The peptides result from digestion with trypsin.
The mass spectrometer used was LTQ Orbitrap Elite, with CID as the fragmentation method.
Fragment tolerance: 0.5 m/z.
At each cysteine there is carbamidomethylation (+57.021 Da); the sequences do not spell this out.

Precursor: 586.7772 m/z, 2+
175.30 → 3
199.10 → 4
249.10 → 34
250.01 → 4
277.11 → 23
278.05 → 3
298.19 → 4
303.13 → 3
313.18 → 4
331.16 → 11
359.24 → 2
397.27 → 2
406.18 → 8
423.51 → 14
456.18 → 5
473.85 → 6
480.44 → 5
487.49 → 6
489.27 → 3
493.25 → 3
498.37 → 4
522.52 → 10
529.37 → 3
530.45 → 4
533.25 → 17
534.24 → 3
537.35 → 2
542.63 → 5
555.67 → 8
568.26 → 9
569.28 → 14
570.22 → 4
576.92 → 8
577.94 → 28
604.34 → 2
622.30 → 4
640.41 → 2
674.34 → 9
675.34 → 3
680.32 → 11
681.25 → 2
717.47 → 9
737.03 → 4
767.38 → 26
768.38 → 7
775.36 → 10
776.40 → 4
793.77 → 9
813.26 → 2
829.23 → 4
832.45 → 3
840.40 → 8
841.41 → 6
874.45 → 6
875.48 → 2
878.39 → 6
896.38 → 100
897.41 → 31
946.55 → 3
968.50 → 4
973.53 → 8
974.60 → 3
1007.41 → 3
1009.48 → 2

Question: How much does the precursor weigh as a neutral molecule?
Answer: Take the m/z, subtract 1.00728, multiply what remains by 2, and you get 1171.540 Da.

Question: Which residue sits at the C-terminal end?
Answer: K = lysine.

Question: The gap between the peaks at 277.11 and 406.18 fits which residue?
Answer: The spacing of 129.07 matches glutamate (E), whose residue mass is 129.04.

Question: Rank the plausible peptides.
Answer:
  YIESFGEEAK - 99%

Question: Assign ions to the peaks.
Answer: 896.38 is y8, 249.10 is a2, 897.41 is y8+i, 577.94 is p-H2O²⁺, 767.38 is y7, 277.11 is b2, 533.25 is y5, 680.32 is y6, 406.18 is b3, 768.38 is y7+i, 878.39 is y8-H2O, 622.30 is b5-H2O, 534.24 is y5+i, 493.25 is b4, 640.41 is b5, 681.25 is y6+i, 1009.48 is y9